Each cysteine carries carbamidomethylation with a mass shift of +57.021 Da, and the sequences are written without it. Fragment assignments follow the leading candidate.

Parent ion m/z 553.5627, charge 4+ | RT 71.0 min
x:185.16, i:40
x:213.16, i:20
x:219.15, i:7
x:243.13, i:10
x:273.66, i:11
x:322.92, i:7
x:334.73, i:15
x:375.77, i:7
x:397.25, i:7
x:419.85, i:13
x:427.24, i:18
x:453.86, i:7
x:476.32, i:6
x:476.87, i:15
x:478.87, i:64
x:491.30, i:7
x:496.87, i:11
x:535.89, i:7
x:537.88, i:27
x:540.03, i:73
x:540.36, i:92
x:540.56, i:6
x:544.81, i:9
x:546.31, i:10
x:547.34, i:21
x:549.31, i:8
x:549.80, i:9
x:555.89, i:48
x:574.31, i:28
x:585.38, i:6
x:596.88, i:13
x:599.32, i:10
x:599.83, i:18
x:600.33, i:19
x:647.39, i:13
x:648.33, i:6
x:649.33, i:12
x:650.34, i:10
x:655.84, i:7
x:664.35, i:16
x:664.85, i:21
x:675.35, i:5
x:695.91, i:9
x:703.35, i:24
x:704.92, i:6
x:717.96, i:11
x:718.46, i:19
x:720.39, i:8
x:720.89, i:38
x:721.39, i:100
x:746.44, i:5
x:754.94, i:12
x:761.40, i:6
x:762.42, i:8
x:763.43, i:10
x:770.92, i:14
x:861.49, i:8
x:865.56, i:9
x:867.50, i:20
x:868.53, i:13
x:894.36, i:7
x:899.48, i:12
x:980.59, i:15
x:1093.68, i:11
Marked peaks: 397.25: y3 +HLK | 867.50: y8 | 980.59: y9 +L | 1093.68: y10 +L | 547.34: y10^2+ | 596.88: y11^2+ +V | 647.39: y12^2+ +T | 754.94: y14^2+ +TN | 427.24: b4 | 574.31: b5 +F | 703.35: b6 +E | 695.91: y13-NH3^2+ | 746.44: y14-NH3^2+ | 664.35: b12-NH3^2+ | 720.89: b14-H2O^2+ | 899.48: b17-NH3^2+ | 546.31: a5 | 675.35: a6 | 549.31: precursor-NH3^4+ | 664.85: b12-NH3^2+ isotope
Ranking:
1) GRVNFETNTVLLGGLKDHLK: 0.90
Mods: none | Monoisotopic mass: 2210.2172 Da | Intensity explained: 27% | Bond coverage: 9 of 19 | From protein: Glutamine--fructose-6-phosphate aminotransferase [isomerizing] 2 (GFPT2, O94808) | Organism: Homo sapiens | Measured neutral mass: 2210.222 Da | Stretches of unproven order: G1-N4, T7-N8, G13-D17, H18-K20

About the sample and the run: organism=Homo sapiens. Peptides were generated by digestion with trypsin. Ions fragmented via HCD.